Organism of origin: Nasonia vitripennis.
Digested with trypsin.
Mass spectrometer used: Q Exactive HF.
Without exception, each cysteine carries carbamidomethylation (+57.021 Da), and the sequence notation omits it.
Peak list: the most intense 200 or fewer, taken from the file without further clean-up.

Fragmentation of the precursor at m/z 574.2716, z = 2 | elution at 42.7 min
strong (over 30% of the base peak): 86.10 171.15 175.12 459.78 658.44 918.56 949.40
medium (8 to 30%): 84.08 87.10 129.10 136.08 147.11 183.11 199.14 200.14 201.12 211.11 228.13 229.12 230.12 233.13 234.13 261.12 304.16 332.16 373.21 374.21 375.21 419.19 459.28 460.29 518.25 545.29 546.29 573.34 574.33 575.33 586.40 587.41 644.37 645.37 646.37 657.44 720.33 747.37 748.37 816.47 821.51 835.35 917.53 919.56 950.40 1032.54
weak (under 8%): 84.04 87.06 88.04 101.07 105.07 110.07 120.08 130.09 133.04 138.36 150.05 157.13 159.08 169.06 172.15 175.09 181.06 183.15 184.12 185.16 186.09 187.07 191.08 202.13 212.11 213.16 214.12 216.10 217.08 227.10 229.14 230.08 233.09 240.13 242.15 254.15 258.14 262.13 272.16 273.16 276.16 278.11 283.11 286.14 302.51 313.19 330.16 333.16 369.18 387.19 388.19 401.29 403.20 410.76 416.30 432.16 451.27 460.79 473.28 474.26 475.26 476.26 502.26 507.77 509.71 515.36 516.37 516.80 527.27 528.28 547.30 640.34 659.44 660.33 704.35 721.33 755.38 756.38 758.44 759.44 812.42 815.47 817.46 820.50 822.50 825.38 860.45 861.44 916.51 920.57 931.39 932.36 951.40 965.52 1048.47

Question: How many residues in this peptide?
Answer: Residues: 9.

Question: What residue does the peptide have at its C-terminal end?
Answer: Arginine, R.

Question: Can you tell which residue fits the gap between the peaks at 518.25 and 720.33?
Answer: Observed difference: 202.08. Matching residue: tryptophan (W) with oxidation. Residue mass: 202.07.

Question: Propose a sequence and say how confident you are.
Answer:
1) VVNDW[+15.9949]VDER [90%]

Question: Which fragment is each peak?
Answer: a2 = 171.15, y7 = 949.40, y1 = 175.12, y2 = 304.16, b2 = 199.14, y7 iso1 = 950.40, y5 = 720.33, y4 = 518.25, y6 = 835.35, y3 = 419.19, imm. E-18 = 84.04, y7-17 = 932.36, y8 = 1048.47, y5 iso1 = 721.33, y7-18 = 931.39, b3 = 313.19, a2 iso1 = 172.15, imm. N = 87.06, y7 iso2 = 951.40, imm. D = 88.04